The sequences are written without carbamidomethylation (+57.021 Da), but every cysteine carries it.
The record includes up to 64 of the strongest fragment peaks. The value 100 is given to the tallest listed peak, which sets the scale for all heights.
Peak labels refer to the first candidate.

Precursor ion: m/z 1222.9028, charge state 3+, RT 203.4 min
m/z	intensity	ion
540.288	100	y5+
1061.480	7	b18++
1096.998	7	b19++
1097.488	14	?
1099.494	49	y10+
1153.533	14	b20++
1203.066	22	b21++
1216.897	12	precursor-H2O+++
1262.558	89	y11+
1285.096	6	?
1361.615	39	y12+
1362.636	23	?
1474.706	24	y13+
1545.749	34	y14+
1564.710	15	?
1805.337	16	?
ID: EGNDFYHEMKDSNVLDKVALVYGQMNEPPGNR (confidence 0.60)

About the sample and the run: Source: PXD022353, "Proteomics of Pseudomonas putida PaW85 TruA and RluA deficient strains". Species sampled: Pseudomonas putida KT2440. Recorded for this sample: strain: PaW85 (KT2440 isogenic); material: whole cells; genotype: rluA deletion; medium: M9 glucose + casamino acids; time: mid-log phase. The protease here was trypsin. MS used: LTQ Orbitrap XL.